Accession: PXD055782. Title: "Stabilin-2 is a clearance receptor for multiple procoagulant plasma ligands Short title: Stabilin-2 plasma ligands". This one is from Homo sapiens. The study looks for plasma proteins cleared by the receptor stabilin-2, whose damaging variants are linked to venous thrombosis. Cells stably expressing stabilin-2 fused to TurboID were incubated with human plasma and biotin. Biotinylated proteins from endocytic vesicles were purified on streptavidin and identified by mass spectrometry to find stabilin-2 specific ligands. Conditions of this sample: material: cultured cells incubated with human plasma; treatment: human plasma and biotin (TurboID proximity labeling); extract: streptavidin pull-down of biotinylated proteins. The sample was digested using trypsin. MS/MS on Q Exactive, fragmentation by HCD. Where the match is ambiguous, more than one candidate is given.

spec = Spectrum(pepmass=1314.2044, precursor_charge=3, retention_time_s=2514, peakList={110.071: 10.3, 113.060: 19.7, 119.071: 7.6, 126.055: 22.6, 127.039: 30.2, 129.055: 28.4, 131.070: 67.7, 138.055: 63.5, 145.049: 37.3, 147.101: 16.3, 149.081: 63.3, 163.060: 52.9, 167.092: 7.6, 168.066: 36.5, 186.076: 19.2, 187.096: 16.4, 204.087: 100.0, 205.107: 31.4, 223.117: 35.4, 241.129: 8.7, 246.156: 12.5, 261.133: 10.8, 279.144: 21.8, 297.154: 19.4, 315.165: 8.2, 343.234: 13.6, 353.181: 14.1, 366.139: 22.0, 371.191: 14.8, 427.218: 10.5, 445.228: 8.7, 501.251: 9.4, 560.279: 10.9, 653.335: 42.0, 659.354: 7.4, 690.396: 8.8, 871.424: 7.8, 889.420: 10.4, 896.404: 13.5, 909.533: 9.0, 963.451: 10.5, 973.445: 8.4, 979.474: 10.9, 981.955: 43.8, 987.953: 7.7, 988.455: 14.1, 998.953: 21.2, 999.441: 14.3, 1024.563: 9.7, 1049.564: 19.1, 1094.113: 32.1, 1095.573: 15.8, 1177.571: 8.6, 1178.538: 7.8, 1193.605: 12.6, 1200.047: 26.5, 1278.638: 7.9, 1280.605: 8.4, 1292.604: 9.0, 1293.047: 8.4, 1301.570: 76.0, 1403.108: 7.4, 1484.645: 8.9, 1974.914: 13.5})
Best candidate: not identified
Precursor neutral mass: 3939.591 Da